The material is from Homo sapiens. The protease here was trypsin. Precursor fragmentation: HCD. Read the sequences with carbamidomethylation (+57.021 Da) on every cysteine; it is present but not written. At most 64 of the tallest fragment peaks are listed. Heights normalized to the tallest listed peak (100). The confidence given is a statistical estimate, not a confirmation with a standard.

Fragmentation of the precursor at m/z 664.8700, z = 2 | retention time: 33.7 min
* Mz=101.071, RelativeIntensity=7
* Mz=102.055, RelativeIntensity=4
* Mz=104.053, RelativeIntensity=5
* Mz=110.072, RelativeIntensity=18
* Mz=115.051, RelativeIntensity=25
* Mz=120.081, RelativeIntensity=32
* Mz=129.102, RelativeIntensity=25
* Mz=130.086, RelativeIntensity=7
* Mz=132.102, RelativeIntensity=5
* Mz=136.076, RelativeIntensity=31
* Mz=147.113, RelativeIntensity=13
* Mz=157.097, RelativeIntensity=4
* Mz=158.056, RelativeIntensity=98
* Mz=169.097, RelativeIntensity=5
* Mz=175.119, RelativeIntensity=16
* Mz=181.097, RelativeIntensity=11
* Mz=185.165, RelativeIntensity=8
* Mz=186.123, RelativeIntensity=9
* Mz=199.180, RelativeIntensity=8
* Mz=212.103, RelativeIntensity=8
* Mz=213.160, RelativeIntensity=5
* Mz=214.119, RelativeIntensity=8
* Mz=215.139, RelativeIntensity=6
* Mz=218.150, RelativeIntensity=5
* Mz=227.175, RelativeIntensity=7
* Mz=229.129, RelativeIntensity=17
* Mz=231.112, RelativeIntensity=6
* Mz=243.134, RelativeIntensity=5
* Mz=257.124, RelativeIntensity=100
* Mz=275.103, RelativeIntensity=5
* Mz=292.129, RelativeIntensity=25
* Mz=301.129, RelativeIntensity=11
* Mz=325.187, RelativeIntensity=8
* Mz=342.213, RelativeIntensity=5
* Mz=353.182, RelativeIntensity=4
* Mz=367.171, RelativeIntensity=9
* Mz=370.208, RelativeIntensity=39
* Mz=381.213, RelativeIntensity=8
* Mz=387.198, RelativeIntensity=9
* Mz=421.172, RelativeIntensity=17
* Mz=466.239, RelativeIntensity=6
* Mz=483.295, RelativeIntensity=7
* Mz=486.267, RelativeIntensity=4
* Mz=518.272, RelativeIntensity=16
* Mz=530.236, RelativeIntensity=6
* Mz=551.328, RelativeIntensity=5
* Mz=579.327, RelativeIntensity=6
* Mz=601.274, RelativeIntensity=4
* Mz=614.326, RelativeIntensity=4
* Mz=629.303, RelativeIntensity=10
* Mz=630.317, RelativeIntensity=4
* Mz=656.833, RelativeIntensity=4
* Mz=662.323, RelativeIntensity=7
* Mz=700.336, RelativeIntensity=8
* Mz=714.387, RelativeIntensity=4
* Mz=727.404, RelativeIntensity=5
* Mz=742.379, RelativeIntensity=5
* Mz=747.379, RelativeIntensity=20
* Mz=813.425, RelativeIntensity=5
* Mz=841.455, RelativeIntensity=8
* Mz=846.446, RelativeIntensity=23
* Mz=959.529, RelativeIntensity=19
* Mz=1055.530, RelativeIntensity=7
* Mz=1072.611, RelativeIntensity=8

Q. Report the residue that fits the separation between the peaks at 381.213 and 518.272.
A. The gap equals 137.059 and corresponds to histidine (H), which has a residue mass of 137.059.

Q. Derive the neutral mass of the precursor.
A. It comes to 1327.725 Da, via (m/z − 1.00728) × 2.

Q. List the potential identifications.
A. [Carbamyl]-NVLLVTQHYAK [secure]

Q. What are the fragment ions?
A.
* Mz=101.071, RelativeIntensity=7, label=immonium Q
* Mz=102.055, RelativeIntensity=4, label=unknown
* Mz=104.053, RelativeIntensity=5, label=unknown
* Mz=110.072, RelativeIntensity=18, label=immonium H
* Mz=115.051, RelativeIntensity=25, label=unknown
* Mz=120.081, RelativeIntensity=32, label=unknown
* Mz=129.102, RelativeIntensity=25, label=y1-H2O+
* Mz=130.086, RelativeIntensity=7, label=y1-NH3+
* Mz=132.102, RelativeIntensity=5, label=unknown
* Mz=136.076, RelativeIntensity=31, label=immonium Y
* Mz=147.113, RelativeIntensity=13, label=y1+
* Mz=157.097, RelativeIntensity=4, label=unknown
* Mz=158.056, RelativeIntensity=98, label=b1+
* Mz=169.097, RelativeIntensity=5, label=unknown
* Mz=175.119, RelativeIntensity=16, label=unknown
* Mz=181.097, RelativeIntensity=11, label=unknown
* Mz=185.165, RelativeIntensity=8, label=int VL-CO
* Mz=186.123, RelativeIntensity=9, label=unknown
* Mz=199.180, RelativeIntensity=8, label=int LL-CO
* Mz=212.103, RelativeIntensity=8, label=unknown
* Mz=213.160, RelativeIntensity=5, label=int VL
* Mz=214.119, RelativeIntensity=8, label=unknown
* Mz=215.139, RelativeIntensity=6, label=unknown
* Mz=218.150, RelativeIntensity=5, label=y2+
* Mz=227.175, RelativeIntensity=7, label=int LL
* Mz=229.129, RelativeIntensity=17, label=a2+
* Mz=231.112, RelativeIntensity=6, label=unknown
* Mz=243.134, RelativeIntensity=5, label=unknown
* Mz=257.124, RelativeIntensity=100, label=b2+
* Mz=275.103, RelativeIntensity=5, label=unknown
* Mz=292.129, RelativeIntensity=25, label=unknown
* Mz=301.129, RelativeIntensity=11, label=int HY
* Mz=325.187, RelativeIntensity=8, label=unknown
* Mz=342.213, RelativeIntensity=5, label=a3+
* Mz=353.182, RelativeIntensity=4, label=b3-NH3+
* Mz=367.171, RelativeIntensity=9, label=int TQH
* Mz=370.208, RelativeIntensity=39, label=b3+
* Mz=381.213, RelativeIntensity=8, label=y3+
* Mz=387.198, RelativeIntensity=9, label=unknown
* Mz=421.172, RelativeIntensity=17, label=unknown
* Mz=466.239, RelativeIntensity=6, label=int VTQH
* Mz=483.295, RelativeIntensity=7, label=b4+
* Mz=486.267, RelativeIntensity=4, label=unknown
* Mz=518.272, RelativeIntensity=16, label=y4+
* Mz=530.236, RelativeIntensity=6, label=int TQHY
* Mz=551.328, RelativeIntensity=5, label=unknown
* Mz=579.327, RelativeIntensity=6, label=unknown
* Mz=601.274, RelativeIntensity=4, label=unknown
* Mz=614.326, RelativeIntensity=4, label=unknown
* Mz=629.303, RelativeIntensity=10, label=y5-NH3+
* Mz=630.317, RelativeIntensity=4, label=unknown
* Mz=656.833, RelativeIntensity=4, label=unknown
* Mz=662.323, RelativeIntensity=7, label=unknown
* Mz=700.336, RelativeIntensity=8, label=unknown
* Mz=714.387, RelativeIntensity=4, label=unknown
* Mz=727.404, RelativeIntensity=5, label=unknown
* Mz=742.379, RelativeIntensity=5, label=unknown
* Mz=747.379, RelativeIntensity=20, label=y6+
* Mz=813.425, RelativeIntensity=5, label=unknown
* Mz=841.455, RelativeIntensity=8, label=unknown
* Mz=846.446, RelativeIntensity=23, label=y7+
* Mz=959.529, RelativeIntensity=19, label=y8+
* Mz=1055.530, RelativeIntensity=7, label=unknown
* Mz=1072.611, RelativeIntensity=8, label=y9+

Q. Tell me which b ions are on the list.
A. b1, b2, b3 and b4.